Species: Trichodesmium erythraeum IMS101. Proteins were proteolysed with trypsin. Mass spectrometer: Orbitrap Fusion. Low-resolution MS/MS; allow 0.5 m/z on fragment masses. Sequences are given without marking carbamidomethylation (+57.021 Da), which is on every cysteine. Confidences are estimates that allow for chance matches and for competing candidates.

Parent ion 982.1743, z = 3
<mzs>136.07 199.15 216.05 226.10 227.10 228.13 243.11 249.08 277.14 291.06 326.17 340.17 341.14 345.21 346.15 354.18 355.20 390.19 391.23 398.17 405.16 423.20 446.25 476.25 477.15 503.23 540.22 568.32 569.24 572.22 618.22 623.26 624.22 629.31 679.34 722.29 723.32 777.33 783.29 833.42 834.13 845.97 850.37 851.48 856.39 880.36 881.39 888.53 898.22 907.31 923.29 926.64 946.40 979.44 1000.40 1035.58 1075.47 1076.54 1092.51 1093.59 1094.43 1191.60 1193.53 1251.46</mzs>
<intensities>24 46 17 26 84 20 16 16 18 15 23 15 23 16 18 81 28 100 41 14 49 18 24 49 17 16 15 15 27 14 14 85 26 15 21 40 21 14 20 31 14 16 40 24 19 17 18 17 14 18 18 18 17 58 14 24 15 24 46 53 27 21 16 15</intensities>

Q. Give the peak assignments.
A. 136.07 = immonium Y, 199.15 = a2, 227.10 = b2, 291.06 = y3, 390.19 = b3, 405.16 = y4, 476.25 = y5, 477.15 = y5 M+1, 503.23 = b4, 623.26 = y6, 624.22 = y6 M+1, 722.29 = y7, 723.32 = y7 M+1, 850.37 = y8, 851.48 = y8 M+1, 856.39 = b7, 979.44 = y9, 1075.47 = y10-NH3, 1092.51 = y10, 1191.60 = y11

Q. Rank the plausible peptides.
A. IIYLPQQPDLNENNTVLEQVFANSGK, probability 99%

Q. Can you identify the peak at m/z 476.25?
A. Ion y5 is the peak at m/z 476.25: the last 5 residues (ANSGK), charge 1+.

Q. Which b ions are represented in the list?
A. b2, b3, b4 and b7.

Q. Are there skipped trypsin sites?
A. Zero.

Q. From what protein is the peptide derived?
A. ABC transporter related (Tery_0299, Q119P6), residues 68 to 93.